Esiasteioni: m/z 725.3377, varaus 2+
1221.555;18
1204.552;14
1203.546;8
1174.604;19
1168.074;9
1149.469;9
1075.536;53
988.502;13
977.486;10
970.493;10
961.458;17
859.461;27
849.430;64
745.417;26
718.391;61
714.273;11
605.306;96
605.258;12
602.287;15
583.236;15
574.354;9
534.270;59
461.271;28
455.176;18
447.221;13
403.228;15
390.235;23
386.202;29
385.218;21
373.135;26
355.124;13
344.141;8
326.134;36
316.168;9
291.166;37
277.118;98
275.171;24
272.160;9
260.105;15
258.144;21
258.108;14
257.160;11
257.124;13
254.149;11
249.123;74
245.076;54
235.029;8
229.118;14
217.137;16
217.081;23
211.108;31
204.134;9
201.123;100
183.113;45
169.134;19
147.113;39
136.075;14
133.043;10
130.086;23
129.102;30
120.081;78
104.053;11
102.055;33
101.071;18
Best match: EVDEQMLAMQQK
Confidence: almost certain, 99%
Modifications: none
Precursor mass error: -2.1 ppm
From protein: Tubulin beta chain (TUB, E6ZF69)
Protein positions: 325-336
Organism: Dicentrarchus labrax
Annotation:
1221.555;18 y10
1204.552;14 unknown
1203.546;8 y10-H2O
1174.604;19 unknown
1168.074;9 unknown
1149.469;9 unknown
1075.536;53 unknown
988.502;13 unknown
977.486;10 y8
970.493;10 unknown
961.458;17 unknown
859.461;27 unknown
849.430;64 y7
745.417;26 unknown
718.391;61 y6
714.273;11 b6-H2O
605.306;96 y5
605.258;12 unknown
602.287;15 unknown
583.236;15 b5-H2O
574.354;9 unknown
534.270;59 y4
461.271;28 unknown
455.176;18 b4-H2O
447.221;13 unknown
403.228;15 y3
390.235;23 unknown
386.202;29 y3-NH3
385.218;21 y3-H2O
373.135;26 internal DEQ
355.124;13 internal DEQ-H2O
344.141;8 b3
326.134;36 b3-H2O
316.168;9 internal MLA
291.166;37 unknown
277.118;98 unknown
275.171;24 y2
272.160;9 unknown
260.105;15 internal QM
258.144;21 y2-NH3
258.108;14 internal EQ
257.160;11 y2-H2O
257.124;13 internal QQ
254.149;11 unknown
249.123;74 unknown
245.076;54 internal DE
235.029;8 unknown
229.118;14 b2
217.137;16 unknown
217.081;23 internal DE-CO
211.108;31 b2-H2O
204.134;9 unknown
201.123;100 a2
183.113;45 unknown
169.134;19 unknown
147.113;39 y1
136.075;14 unknown
133.043;10 unknown
130.086;23 y1-NH3
129.102;30 y1-H2O
120.081;78 unknown
104.053;11 imm M
102.055;33 a1
101.071;18 imm Q
Probable co-eluting peptide: FEVSENGNLAVSGK [z=2] - y2 204.134, b2 277.118, y3 291.166, y4 390.235, y5 461.271, y6 574.354, y8 745.417, y9 859.461, y10 988.502, y11 1075.536, y12 1174.604

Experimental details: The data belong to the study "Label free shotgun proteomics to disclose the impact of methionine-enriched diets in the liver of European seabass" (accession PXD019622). Species of origin: Dicentrarchus labrax. Experimental condition: material: liver; time: 85 days of feeding. Protease: trypsin. Instrument for these spectra: Q Exactive.